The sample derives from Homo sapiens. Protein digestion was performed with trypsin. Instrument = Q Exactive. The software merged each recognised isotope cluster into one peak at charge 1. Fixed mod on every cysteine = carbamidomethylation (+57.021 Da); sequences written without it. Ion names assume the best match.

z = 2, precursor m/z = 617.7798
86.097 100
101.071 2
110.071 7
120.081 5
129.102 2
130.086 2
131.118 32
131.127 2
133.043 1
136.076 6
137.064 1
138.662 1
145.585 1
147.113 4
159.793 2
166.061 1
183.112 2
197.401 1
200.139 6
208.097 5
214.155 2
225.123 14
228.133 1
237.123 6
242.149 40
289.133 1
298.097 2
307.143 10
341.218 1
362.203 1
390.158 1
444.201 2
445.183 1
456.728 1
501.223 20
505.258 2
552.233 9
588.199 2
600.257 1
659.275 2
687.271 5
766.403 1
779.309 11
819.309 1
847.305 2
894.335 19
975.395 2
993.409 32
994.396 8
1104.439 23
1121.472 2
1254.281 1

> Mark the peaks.
147.113 y1 +K
307.143 y2 +C
444.201 y3 +H
501.223 y4 +G
779.309 y6 +YD
390.158 y6^2
894.335 y7 +D
993.409 y8 +V
1121.472 y9 +Q
242.149 b2 +IQ
341.218 b3 +V
129.102 y1-H2O
130.086 y1-NH3
289.133 y2-H2O
975.395 y8-H2O
1104.439 y9-NH3
552.233 y9-H2O^2
225.123 b2-NH3
214.155 a2
200.139 internal QV-CO
228.133 internal QV
298.097 internal HC
86.097 imm. L/I
101.071 imm. Q
110.071 imm. H
133.043 imm. C(cam)
136.076 imm. Y

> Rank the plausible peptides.
IQVDYDGHCK, secure, 99%

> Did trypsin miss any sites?
None.